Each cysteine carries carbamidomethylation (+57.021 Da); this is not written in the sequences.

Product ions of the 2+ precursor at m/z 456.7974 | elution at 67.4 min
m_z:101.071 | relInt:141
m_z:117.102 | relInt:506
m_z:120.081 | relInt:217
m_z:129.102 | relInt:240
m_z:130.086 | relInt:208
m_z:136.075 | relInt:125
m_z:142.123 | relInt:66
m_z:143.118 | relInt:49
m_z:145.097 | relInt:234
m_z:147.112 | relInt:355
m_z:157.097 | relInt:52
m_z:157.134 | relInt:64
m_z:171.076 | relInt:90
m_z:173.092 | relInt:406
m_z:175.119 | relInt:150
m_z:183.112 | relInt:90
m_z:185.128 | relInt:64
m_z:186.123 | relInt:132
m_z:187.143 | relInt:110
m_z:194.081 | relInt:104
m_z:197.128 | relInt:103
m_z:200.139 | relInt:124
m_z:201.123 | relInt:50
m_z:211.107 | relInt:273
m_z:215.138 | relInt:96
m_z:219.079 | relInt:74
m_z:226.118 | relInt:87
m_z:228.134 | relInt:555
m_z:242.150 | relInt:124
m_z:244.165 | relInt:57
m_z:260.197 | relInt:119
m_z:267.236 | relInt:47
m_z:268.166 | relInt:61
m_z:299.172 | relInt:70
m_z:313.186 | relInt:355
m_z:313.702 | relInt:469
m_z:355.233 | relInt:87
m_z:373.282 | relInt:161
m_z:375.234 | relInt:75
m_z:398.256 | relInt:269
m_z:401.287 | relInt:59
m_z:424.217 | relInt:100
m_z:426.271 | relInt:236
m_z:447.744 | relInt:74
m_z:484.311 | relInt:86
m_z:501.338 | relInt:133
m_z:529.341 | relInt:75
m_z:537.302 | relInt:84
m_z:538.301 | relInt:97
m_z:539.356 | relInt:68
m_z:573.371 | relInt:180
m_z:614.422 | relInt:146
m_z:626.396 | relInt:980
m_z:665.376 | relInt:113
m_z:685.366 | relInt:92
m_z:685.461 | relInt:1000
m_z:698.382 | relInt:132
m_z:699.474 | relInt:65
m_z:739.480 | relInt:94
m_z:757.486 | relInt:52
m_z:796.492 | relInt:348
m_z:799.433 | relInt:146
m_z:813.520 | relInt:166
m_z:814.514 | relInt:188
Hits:
* VQALQLLK 99%
Modifications: none | Molecular formula: C42H77N11O11 | Precursor error: -0.2 ppm | Share of listed intensity explained: 42% | Bond coverage: 7 of 7 | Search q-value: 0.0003 | Source protein: HMG box domain-containing protein (AXG93_312s1070, A0A176W6I5) | Residues: 344-351 | Species: Marchantia polymorpha | Neutral mass: 911.580 Da | Residues the ladder does not order: none
Peak labels: y1 = 147.112; y2 = 260.197; y3 = 373.282; y4 = 501.338; y5 = 614.422; y6 = 685.461; y7 = 813.520; b2 = 228.134; b3 = 299.172; y1-H2O = 129.102; y1-NH3 = 130.086; y4-NH3 = 484.311; y7-NH3 = 796.492; b2-NH3 = 211.107; a2 = 200.139; internal QAL = 313.186; internal LQL = 355.233; internal ALQL = 426.271; immonium Q = 101.071

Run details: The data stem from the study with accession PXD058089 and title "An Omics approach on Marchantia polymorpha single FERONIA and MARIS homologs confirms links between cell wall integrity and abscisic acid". Sample: Marchantia polymorpha. Sample conditions: run type: fraction series; material: thallus with rhizoids; pooled conditions: Tak-1, Tak-2, Mpfer-1, Mpmri-1; extract: strong cation exchange fractionation; fraction: SCX fraction 6. Protein digestion was performed with trypsin. Fragmentation was carried out by HCD, with Q Exactive Plus as the instrument.